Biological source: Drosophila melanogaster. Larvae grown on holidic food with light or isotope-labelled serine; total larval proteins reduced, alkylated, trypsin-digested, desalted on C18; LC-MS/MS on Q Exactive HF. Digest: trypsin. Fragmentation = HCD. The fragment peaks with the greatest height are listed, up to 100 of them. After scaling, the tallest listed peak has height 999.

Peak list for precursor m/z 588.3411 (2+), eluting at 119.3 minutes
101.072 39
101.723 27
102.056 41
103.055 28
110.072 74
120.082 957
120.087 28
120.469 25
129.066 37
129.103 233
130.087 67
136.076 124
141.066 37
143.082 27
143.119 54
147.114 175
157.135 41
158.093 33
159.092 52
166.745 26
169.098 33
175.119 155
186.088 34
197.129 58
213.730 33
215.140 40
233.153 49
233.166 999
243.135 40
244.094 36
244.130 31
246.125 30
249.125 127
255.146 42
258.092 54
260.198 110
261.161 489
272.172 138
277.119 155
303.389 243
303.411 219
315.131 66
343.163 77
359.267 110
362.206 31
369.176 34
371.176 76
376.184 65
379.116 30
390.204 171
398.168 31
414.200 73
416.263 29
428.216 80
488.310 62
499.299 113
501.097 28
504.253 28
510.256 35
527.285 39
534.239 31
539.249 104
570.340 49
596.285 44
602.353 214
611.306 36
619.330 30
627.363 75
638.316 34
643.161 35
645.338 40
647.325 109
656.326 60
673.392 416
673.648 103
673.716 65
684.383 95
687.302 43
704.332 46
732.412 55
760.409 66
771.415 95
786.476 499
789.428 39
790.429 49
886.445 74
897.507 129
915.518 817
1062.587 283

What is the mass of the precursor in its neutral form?
Taking the proton mass 1.00728 off the m/z and then multiplying by 2 gives 1174.668 Da.

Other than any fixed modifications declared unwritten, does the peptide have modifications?
None.

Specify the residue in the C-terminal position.
Lysine [K].

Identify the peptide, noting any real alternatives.
#1 IFELANEVLK (near certain)

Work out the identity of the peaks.
102.056 immonium E
120.082 immonium F
129.103 y1-H2O
130.087 y1-NH3
147.114 y1
158.093 AN-CO internal
186.088 AN internal
215.140 EL-CO internal
233.166 a2
243.135 EL internal
244.094 NE internal
249.125 FE-CO internal
260.198 y2
261.161 b2
277.119 FE internal
315.131 ANE internal
343.163 NEV internal
359.267 y3
362.206 a3
390.204 b3
414.200 ANEV internal
428.216 ELAN internal
488.310 y4
602.353 y5
673.392 y6
786.476 y7
897.507 y8-H2O
915.518 y8
1062.587 y9